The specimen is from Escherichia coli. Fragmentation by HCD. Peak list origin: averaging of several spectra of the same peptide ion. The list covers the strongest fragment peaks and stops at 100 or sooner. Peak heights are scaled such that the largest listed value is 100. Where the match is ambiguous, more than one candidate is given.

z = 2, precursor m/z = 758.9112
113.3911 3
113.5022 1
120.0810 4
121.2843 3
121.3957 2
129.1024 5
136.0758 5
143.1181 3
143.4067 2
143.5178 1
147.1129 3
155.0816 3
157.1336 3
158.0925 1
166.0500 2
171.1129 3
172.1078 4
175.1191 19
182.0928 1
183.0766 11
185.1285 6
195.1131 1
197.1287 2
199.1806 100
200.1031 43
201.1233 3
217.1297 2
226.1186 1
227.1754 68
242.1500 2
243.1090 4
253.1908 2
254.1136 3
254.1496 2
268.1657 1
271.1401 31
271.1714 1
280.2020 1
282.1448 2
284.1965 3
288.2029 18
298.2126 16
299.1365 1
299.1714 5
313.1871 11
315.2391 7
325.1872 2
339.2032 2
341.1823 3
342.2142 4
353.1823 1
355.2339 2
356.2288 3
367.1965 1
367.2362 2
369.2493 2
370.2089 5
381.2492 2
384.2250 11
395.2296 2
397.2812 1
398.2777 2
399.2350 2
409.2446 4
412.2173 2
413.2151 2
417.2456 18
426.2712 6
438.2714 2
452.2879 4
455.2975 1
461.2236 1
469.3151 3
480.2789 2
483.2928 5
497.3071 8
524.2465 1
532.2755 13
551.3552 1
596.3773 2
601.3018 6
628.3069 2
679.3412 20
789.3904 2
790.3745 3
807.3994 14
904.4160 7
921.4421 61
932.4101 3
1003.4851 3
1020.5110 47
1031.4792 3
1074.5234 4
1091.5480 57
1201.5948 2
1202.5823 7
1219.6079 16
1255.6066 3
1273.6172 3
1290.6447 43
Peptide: LLAGAGLVVSESGGMR
Estimated probability: 60%
Not ruled out: LLAGAGVLVSESGGMR (confidence 10%)
Fragment matches for the first candidate: internal GL-CO = 143.12, internal LA-CO = 157.13, y1-NH3 = 158.09, internal GL = 171.11, y1 = 175.12, internal LA = 185.13, a2 = 199.18, internal AGA = 200.10, b2 = 227.18, internal LAG = 242.15, b3-H2O = 280.20, b3 = 298.21, internal GAGL = 299.17, internal LAGA = 313.19, b4 = 355.23, internal GLVV = 369.25, a5 = 398.28, b5 = 426.27, a6 = 455.30, y9^2 = 461.22, b6 = 483.29, b7 = 596.38, y13-H2O^2 = 601.30, y9-NH3 = 904.42, y9 = 921.44, y11-NH3 = 1074.52, y11 = 1091.55, y13-H2O = 1201.59, y13-NH3 = 1202.58, y13 = 1219.61, y14-NH3 = 1273.62, y14 = 1290.64